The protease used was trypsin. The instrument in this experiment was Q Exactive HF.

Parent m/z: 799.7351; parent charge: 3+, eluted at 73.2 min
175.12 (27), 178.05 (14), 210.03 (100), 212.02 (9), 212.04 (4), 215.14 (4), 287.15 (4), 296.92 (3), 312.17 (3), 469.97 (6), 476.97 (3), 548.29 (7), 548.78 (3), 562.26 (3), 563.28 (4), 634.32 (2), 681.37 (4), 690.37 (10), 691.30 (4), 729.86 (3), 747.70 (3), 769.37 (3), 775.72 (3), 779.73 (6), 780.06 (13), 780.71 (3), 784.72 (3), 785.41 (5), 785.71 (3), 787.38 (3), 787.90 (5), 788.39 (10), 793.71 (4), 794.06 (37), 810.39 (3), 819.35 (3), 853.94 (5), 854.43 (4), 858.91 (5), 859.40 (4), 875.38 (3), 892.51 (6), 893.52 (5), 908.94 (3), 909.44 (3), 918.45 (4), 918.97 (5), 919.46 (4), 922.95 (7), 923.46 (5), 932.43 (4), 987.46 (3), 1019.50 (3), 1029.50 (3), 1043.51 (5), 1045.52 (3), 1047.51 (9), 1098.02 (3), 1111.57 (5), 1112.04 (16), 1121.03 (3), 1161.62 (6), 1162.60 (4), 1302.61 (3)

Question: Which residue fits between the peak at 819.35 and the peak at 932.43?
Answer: Taking the difference yields 113.08, in agreement with leucine or isoleucine (L/I), residue mass 113.08.

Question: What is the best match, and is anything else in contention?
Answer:
- FREEEQLLQEREEQQLHR 0.99

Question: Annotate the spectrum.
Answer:
| m/z | ion |
|---|---|
| 175.12 | y(1) |
| 287.15 | b(2)-17 |
| 312.17 | y(2) |
| 548.29 | y(8)^2 |
| 562.26 | b(4) |
| 681.37 | y(5) |
| 691.30 | b(5) |
| 729.86 | b(11)^2 |
| 793.71 | p-18^3 |
| 794.06 | p-17^3 |
| 819.35 | b(6) |
| 853.94 | y(13)^2 |
| 858.91 | b(13)^2 |
| 918.45 | y(14)^2 |
| 922.95 | b(14)^2 |
| 932.43 | b(7) |
| 1043.51 | b(16)^2 |
| 1045.52 | b(8) |
| 1047.51 | y(16)^2 |
| 1112.04 | b(17)^2 |
| 1302.61 | b(10) |

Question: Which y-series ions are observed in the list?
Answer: y1, y2, y5, y8, y13, y14 and y16.

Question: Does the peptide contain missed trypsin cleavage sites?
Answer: Missed cleavages: 2; C-terminal to R2 and R11.